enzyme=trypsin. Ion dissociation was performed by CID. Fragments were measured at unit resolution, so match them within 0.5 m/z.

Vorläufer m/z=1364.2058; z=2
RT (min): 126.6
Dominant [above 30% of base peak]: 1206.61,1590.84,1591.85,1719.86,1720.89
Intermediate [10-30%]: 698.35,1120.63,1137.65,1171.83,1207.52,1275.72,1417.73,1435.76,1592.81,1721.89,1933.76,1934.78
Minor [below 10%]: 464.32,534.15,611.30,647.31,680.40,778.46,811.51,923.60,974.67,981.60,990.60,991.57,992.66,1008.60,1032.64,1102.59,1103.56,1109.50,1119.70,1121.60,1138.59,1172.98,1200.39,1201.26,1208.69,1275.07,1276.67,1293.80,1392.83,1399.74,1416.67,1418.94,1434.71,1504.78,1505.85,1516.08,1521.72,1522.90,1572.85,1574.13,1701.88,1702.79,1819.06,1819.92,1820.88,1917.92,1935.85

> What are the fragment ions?
464.32 = y4 | 698.35 = y6 +SF | 811.51 = y7 +L | 981.60 = y9 +GL | 1206.61 = y11 +PQ | 1293.80 = y12 +S | 1392.83 = y13 +V | 1590.84 = y15 +PT | 1719.86 = y16 +E | 1819.06 = y17 +V | 1171.83 = y23++ | 1200.39 = y24++ +G | 1008.60 = b11 | 1137.65 = b12 +E | 1434.71 = b15 +PTV | 1521.72 = b16 +S | 680.40 = y6-H2O | 1275.72 = y12-H2O | 1572.85 = y15-H2O | 1701.88 = y16-H2O | 778.46 = b9-NH3 | 990.60 = b11-H2O | 1119.70 = b12-H2O | 1120.63 = b12-NH3 | 1416.67 = b15-H2O | 1417.73 = b15-NH3 | 1504.78 = b16-NH3 | 1121.60 = b12-NH3 13C | 1138.59 = b12 13C | 1207.52 = y11 13C | 1505.85 = b16-NH3 13C | 1522.90 = b16 13C | 1591.85 = y15 13C | 1720.89 = y16 13C

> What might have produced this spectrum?
ITNGPAGALNVEPTVSPQGLLSFSSDR, 99%